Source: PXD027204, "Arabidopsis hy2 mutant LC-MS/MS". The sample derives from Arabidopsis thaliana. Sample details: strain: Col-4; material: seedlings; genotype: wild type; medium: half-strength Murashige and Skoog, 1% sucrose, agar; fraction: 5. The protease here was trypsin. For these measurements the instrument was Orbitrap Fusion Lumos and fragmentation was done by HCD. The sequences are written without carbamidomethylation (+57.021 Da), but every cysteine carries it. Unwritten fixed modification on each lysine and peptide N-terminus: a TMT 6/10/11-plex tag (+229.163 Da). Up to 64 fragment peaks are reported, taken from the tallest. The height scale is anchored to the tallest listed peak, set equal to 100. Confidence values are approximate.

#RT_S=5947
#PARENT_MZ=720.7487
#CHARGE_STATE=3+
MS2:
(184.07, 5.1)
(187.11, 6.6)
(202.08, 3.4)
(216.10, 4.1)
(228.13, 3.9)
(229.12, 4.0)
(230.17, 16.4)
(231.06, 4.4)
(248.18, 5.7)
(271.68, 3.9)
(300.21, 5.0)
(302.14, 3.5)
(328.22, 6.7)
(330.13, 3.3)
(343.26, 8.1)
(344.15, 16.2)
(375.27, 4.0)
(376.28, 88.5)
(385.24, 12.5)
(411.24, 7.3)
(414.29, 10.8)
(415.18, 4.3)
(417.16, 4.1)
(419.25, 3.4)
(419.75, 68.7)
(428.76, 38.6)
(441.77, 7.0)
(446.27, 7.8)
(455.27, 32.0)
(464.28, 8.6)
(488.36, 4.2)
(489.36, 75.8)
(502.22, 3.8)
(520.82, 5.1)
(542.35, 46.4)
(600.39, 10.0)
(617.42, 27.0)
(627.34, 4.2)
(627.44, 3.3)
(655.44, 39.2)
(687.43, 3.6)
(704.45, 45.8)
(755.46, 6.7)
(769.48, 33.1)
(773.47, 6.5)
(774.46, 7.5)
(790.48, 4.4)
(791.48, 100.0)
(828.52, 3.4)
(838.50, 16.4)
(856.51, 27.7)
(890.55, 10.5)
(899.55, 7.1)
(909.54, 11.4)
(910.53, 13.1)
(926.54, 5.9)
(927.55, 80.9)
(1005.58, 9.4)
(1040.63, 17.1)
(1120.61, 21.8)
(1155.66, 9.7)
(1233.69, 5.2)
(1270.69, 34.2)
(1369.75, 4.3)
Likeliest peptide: IAQLNSAIDDVSSQLK
Match confidence: near certain, 99%
Modified residues: only the fixed ones
Formula: C88[13C]8H164N22[15N]2O31
Precursor error: +1.8 ppm
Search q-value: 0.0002
Residues whose order the peaks leave open: none
Peak labels: 376.28 -> y1, 489.36 -> y2, 617.42 -> y3, 704.45 -> y4, 791.48 -> y5, 890.55 -> y6, 1005.58 -> y7, 1120.61 -> y8, 1233.69 -> y9, 343.26 -> b1, 414.29 -> b2, 542.35 -> b3, 655.44 -> b4, 769.48 -> b5, 856.51 -> b6, 927.55 -> b7, 1040.63 -> b8, 1155.66 -> b9, 1270.69 -> b10, 1369.75 -> b11, 600.39 -> y3-NH3, 687.43 -> y4-NH3, 773.47 -> y5-H2O, 774.46 -> y5-NH3, 838.50 -> b6-H2O, 909.54 -> b7-H2O, 910.53 -> b7-NH3, 627.44 -> a4, 828.52 -> a6, 899.55 -> a7, 184.07 -> int NS-H2O, 187.11 -> int VS, 202.08 -> int NS, 216.10 -> int SQ, 228.13 -> int LN, 229.12 -> int ID, 231.06 -> int DD, 302.14 -> int DVS, 330.13 -> int DDV, 344.15 -> int IDD, 415.18 -> int AIDD, 417.16 -> int DDVS, 230.17 -> intact tag